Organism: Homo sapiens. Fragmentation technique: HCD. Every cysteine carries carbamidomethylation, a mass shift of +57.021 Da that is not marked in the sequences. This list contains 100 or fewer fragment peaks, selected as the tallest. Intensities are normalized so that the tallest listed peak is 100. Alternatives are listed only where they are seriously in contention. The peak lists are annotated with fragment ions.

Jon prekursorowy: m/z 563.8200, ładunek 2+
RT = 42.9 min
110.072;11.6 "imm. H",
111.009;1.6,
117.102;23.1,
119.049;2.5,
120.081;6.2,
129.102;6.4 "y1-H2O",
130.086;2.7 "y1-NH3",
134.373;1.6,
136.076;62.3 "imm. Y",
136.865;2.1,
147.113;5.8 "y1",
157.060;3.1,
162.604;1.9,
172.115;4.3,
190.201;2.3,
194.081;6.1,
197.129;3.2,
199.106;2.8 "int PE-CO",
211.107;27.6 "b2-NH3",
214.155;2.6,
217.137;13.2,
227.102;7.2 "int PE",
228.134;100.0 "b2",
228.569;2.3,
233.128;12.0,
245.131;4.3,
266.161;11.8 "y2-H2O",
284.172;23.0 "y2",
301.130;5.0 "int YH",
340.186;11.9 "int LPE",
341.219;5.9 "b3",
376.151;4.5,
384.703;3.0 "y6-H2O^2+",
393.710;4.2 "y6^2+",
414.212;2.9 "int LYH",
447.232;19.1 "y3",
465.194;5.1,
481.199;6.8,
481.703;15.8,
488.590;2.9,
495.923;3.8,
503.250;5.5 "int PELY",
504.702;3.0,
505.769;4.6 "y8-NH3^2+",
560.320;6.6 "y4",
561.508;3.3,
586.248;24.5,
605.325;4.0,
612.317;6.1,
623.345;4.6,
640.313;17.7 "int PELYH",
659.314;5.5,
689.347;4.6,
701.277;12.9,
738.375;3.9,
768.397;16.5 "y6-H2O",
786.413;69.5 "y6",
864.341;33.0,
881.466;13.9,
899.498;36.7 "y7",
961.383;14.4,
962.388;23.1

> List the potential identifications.
VQLPELYHK [probable, 90%]

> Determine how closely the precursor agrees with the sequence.
Taking 563.8164 as the calculated m/z, the error equals +6.4 ppm.

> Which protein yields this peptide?
Voltage-gated potassium channel subunit beta-1 (KCNAB1, Q14722), residues 279 to 287.